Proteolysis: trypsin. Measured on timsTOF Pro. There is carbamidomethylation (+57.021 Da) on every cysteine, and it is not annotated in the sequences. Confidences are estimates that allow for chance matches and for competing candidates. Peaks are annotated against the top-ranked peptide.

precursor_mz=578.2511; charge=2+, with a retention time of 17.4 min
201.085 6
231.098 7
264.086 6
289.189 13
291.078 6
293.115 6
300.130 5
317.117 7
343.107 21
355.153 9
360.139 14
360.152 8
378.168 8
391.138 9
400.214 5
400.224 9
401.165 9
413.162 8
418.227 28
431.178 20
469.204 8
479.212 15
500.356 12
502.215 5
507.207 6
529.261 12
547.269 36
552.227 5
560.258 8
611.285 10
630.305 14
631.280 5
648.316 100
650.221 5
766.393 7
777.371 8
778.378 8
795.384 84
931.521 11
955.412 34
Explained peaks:
y3	289.19
y4	418.23
y5	547.27
y6	648.32
y7	795.38
y8	955.41
b2	201.09
y4-18	400.21
y5-18	529.26
y6-18	630.31
y7-18	777.37
y8-18^2	469.20
b3-18	343.11
internal TE	231.10
internal TEE	360.14
internal EEAA	401.17
internal TEEA	431.18
internal FTEE	507.21
Peptide call: EACFTEEAAK (99%)
Elemental formula: C48H74N12O19S
Monoisotopic mass: 1154.4914 Da
Mass error: -3.2 ppm
Explained intensity: 71%
Cleavages seen: 6 of 9
Observed mass: 1154.488 Da
Residues whose order the peaks leave open: E1-A2, A8-K10